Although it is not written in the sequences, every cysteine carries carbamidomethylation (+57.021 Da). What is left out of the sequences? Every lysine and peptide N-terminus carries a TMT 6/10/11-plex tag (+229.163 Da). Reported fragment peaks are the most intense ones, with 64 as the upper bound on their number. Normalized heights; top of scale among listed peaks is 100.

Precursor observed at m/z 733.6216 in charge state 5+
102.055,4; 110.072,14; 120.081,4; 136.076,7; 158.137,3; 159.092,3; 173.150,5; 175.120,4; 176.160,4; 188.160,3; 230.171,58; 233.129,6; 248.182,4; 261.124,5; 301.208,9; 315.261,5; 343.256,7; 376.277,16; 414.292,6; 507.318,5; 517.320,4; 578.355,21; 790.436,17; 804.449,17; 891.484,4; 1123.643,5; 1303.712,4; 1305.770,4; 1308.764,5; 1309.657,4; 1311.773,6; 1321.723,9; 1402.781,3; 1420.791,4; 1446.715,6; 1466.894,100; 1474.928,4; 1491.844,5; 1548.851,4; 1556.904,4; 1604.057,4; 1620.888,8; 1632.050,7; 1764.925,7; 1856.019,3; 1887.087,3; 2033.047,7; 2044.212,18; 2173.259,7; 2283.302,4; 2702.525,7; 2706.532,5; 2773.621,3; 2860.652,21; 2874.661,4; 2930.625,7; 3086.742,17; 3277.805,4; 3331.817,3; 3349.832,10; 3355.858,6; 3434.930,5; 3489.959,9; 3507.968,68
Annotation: [(376.277, "y1"), (507.318, "y2"), (578.355, "y3"), (790.436, "y5"), (891.484, "y6"), (1305.770, "y8"), (1491.844, "y9"), (1620.888, "y10"), (2033.047, "y14"), (2860.652, "y17"), (301.208, "b1"), (414.292, "b2"), (804.449, "b5"), (1632.050, "b8"), (2044.212, "b12"), (2173.259, "b13"), (2773.621, "b16"), (2874.661, "b17"), (3086.742, "b19"), (1604.057, "a8"), (102.055, "immonium E"), (120.081, "immonium F"), (159.092, "immonium W"), (230.171, "whole tag")]
Peptide matches:
1) ALFQDIKKPAEDEWGKTPDAMK | 99%
Modifications: only the fixed ones
Chemical formula: C153[13C]20H276N33[15N]5O45S
Error: -0.1 ppm
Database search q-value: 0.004
From protein: Ferritin light chain (FTL, P02792)
Protein positions: 77-98
Protein's organism: Homo sapiens
Order not shown by the fragments: F3-D5, I6-K8, P9-D12, G15-K16, P18-D19

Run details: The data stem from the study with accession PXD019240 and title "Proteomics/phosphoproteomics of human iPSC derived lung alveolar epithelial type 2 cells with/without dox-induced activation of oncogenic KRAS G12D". Sampled organism(s): Homo sapiens. Sample conditions: strain: iPSC line with NKX2-1 GFP and SFTPC tdTomato reporters; material: iPSC-derived alveolar epithelial type 2 cells; genotype: doxycycline-inducible KRAS G12D in AAVS1; extract: whole proteome; tmt mix: doxycycline vs vehicle. Enzymatic digestion was performed using trypsin. Spectra from Q Exactive HF-X. Peaks come from MaxQuant's processed lists, in which most multiply charged fragments are given as 1+.